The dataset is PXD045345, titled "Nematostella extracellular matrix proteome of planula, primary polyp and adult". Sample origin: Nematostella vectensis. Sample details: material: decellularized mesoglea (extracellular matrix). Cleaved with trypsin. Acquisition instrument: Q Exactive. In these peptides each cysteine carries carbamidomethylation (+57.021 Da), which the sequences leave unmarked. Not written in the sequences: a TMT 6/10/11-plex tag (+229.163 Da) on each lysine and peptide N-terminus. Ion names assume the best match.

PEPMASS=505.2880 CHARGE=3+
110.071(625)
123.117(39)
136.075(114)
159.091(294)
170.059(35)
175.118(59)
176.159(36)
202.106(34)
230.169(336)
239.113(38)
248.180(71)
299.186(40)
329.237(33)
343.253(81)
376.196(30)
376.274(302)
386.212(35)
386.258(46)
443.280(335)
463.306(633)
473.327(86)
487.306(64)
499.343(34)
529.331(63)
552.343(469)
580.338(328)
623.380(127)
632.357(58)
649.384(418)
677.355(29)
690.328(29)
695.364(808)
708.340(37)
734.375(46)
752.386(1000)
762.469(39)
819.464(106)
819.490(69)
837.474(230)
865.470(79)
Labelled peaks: {"y1 +K": 376.274, "y2 +S": 463.306, "y3 +W": 649.384, "y4 +L": 762.469, "y5 +G": 819.490, "b1 +V": 329.237, "b2 +G": 386.258, "b3 +G": 443.280, "b4 +H": 580.338, "b5 +D": 695.364, "b6 +G": 752.386, "b7 +L": 865.470, "y3-NH3": 632.357, "b5-H2O": 677.355, "b6-H2O": 734.375, "a4": 552.343, "a7": 837.474, "imm H": 110.071, "imm W": 159.091, "tag ion": 230.169}
What it could be:
1. VGGHDGLWSK (confident)
Modified residues: only the fixed ones
Molecular formula: C63[13C]8H110N16[15N]2O18
Calculated mass: 1512.8455 Da
Mass error: -2.2 ppm
Backbone bonds with an ion: 9 of 9
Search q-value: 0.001
Source protein: Uncharacterized protein (NEMVEDRAFT_v1g60477, A7RQP6)
Location: 157-166
Taxon: Nematostella vectensis
Precursor neutral mass: 1512.842 Da
Order taken from the database: none